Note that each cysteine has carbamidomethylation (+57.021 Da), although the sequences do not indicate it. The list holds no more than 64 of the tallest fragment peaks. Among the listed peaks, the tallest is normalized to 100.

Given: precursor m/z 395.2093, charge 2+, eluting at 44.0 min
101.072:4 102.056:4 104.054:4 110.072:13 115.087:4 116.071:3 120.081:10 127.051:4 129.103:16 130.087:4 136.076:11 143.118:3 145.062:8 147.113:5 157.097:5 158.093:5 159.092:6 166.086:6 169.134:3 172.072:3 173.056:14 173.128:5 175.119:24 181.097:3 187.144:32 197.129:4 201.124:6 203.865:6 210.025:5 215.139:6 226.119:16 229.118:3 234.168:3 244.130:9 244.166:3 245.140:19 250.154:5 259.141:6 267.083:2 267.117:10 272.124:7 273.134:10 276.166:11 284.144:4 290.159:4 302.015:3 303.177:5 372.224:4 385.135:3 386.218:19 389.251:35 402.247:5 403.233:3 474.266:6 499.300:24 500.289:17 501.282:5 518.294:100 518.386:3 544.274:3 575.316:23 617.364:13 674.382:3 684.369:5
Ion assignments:
- 175.119: y1 +R
- 276.166: y2 +T
- 389.251: y3 +L
- 518.294: y4 +E
- 617.364: y5 +V
- 674.382: y6 +G
- 173.056: b2 +DG
- 272.124: b3 +V
- 158.093: y1-NH3
- 259.141: y2-NH3
- 372.224: y3-NH3
- 500.289: y4-H2O
- 145.062: a2
- 244.130: a3
- 129.103: internal-GV-CO
- 157.097: internal-GV
- 187.144: internal-LT-CO
- 197.129: internal-LT-H2O
- 201.124: internal-VE-CO
- 215.139: internal-LT
- 229.118: internal-VE
- 102.056: immonium E
Match: DGVELTR
How sure: 0.99
Competing matches: none close
PTMs: none | Calculated mass: 788.4028 Da | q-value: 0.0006 | Measured neutral mass: 788.404 Da | Residues whose order the peaks leave open: none

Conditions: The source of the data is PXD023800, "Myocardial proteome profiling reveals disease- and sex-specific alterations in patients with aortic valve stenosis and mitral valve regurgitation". Source species: Homo sapiens. Conditions of this sample: run type: pooled QC; method: Q Exactive HF-X, label-free data-dependent acquisition, unfractionated. The sample was digested using trypsin. Fragment ions were generated by HCD.